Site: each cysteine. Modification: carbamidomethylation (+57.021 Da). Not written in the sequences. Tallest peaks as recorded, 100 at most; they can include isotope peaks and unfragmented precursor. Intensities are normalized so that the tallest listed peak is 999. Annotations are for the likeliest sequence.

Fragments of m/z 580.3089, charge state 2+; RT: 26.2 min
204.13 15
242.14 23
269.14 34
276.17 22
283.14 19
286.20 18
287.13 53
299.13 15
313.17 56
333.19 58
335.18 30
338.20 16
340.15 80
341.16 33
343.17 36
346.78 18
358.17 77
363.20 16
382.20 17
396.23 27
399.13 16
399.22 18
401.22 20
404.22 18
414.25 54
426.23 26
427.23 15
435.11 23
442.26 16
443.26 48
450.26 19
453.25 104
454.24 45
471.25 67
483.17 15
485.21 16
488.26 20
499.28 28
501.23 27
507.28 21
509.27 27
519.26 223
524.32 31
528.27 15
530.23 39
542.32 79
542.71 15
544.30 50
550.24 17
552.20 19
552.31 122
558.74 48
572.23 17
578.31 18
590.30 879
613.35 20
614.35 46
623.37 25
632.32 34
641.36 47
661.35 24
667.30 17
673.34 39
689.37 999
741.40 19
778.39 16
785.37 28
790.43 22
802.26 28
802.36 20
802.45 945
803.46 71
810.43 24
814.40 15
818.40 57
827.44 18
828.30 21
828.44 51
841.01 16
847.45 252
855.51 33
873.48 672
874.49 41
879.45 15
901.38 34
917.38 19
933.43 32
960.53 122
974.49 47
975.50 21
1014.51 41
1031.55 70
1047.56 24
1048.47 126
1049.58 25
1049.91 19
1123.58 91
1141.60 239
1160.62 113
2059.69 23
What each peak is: 276.17 (y2), 287.13 (b4), 333.19 (y3), 340.15 (b5-H2O), 341.16 (b5-H2O 13C), 358.17 (b5), 443.26 (a6), 453.25 (b6-H2O), 471.25 (b6), 507.28 (y10-H2O++), 519.26 (y4), 552.31 (b7-H2O), 590.30 (y5), 641.36 (b8), 689.37 (y6), 802.45 (y7), 803.46 (y7 13C), 827.44 (b9), 873.48 (y8), 874.49 (y8 13C), 1014.51 (y10-NH3), 1031.55 (y10)
Potential peptides:
  GAGTALVAWGTR (prob. 0.99)
Modifications: none; Elemental formula: C51H82N16O15; Theoretical neutral mass: 1158.6146 Da; Share of listed intensity explained: 62%; Taxon: Periconia digitata; Order not shown by the fragments: G1-A2, G3-T4, T11-R12

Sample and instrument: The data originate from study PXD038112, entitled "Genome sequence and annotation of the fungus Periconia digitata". The sample is from Periconia digitata. Conditions of this sample: strain: Y3 (CNCM I-4278); material: mycelium. Proteins were subjected to digestion with trypsin. Spectra from timsTOF Pro.